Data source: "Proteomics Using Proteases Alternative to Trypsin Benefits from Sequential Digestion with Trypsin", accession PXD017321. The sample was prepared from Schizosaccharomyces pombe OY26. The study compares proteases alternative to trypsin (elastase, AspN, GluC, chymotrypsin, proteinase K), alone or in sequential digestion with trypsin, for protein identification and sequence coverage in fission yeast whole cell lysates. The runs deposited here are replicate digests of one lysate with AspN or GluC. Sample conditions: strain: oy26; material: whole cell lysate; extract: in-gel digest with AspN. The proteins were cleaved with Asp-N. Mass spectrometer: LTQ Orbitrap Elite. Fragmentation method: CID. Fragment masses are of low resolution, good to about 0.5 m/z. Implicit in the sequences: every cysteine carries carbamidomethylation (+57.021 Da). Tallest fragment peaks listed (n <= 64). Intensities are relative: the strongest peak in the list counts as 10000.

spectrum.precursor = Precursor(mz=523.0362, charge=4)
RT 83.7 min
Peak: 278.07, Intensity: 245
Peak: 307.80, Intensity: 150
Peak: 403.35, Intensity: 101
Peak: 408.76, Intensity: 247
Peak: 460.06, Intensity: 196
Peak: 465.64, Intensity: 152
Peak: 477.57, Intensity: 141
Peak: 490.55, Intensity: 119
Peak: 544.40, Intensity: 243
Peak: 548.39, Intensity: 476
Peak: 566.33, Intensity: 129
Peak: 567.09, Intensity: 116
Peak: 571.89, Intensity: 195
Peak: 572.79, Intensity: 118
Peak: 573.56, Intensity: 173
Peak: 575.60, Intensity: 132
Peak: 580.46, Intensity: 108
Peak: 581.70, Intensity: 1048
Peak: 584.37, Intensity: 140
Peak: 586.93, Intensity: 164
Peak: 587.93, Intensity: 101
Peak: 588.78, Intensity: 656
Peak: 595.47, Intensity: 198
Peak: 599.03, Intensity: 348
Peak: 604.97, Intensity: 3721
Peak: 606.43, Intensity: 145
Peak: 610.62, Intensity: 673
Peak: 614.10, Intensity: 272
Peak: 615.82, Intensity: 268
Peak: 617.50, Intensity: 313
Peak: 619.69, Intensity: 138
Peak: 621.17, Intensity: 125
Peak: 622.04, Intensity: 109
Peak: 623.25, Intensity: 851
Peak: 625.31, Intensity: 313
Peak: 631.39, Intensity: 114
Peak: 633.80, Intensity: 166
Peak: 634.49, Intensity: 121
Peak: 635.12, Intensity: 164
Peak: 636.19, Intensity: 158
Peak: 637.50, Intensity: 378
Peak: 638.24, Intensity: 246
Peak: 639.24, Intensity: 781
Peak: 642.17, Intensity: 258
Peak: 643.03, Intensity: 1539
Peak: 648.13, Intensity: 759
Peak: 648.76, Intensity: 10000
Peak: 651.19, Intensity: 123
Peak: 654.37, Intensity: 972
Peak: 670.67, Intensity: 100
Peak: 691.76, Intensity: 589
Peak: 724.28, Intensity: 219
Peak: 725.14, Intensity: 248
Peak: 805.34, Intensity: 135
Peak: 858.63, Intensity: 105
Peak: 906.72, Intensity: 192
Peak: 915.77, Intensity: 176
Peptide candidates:
1) DIRGSLYLKLNPDRVAMQ: 99%
Chemical formula: C91H153N27O27S
Explained intensity: 56%
From protein: Aconitase-ribosomal protein bL21m fusion protein (aco2, Q9P7D4)
Organism: Schizosaccharomyces pombe
Neutral mass: 2088.116 Da
Marked peaks:
* 648.76 = b17^3
* 604.97 = b16^3
* 643.03 = y11^2
* 637.50 = b11^2
* 625.31 = b6-NH3
* 642.17 = b6
* 408.76 = y7^2
* 278.07 = y2
* 724.28 = y12^2